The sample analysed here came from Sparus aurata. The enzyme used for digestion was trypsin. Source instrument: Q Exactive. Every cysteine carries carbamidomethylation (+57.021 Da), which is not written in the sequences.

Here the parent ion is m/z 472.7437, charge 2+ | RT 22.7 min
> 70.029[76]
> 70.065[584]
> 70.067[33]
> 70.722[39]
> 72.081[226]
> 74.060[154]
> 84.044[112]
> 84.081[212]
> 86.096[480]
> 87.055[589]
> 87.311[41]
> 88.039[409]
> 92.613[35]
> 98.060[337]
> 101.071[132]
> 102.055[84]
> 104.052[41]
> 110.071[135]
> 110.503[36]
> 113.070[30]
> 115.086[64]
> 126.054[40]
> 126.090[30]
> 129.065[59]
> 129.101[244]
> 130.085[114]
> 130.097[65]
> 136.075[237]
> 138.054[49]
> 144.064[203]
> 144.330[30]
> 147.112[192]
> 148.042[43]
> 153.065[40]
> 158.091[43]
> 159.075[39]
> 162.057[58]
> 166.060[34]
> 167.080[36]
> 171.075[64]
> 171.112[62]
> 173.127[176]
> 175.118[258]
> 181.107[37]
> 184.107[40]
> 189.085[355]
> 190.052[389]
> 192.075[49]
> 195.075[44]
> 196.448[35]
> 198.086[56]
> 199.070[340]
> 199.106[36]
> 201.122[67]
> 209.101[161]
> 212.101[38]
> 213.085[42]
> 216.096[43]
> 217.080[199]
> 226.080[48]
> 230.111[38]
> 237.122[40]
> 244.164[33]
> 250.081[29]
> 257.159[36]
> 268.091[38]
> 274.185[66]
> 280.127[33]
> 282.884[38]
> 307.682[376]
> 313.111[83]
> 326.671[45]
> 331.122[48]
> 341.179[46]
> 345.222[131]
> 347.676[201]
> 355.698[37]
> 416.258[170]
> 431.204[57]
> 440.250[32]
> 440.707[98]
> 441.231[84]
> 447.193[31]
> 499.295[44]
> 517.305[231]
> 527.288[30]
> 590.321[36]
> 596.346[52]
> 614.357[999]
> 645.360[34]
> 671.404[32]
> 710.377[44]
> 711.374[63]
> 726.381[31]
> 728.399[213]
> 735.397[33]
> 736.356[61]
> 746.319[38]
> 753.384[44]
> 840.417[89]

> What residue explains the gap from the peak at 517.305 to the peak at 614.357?
The gap is 97.052, which matches proline (P), residue mass 97.053.

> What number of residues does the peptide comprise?
9 amino acid residues.

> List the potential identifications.
1. DTNPTAAVR, 99%

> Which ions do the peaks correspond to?
y1+ (175.118), y2+ (274.185), y3+ (345.222), y4+ (416.258), y5+ (517.305), y6+ (614.357), y6++ (307.682), y7+ (728.399), b2+ (217.080), b3+ (331.122), y1-NH3+ (158.091), y2-NH3+ (257.159), y5-H2O+ (499.295), y6-H2O+ (596.346), y7-NH3+ (711.374), y7-H2O++ (355.698), b2-H2O+ (199.070), b3-H2O+ (313.111), a1+ (88.039), a2+ (189.085), AV internal (171.112), NP-CO internal (184.107), TN-H2O internal (198.086), PT internal (199.106), NP internal (212.101), TN internal (216.096), PTAA internal (341.179), PTAAV internal (440.250), P immonium (70.065), V immonium (72.081), T immonium (74.060), N immonium (87.055)

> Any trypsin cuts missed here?
The peptide contains none.

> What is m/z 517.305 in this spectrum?
The signal at m/z 517.305 corresponds to y5+, namely the last 5 residues (TAAVR), charge 1+.

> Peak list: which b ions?
b2 and b3.

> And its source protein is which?
Hexokinase-2 (hk2, A0A671Y8X4), residues 54 to 62.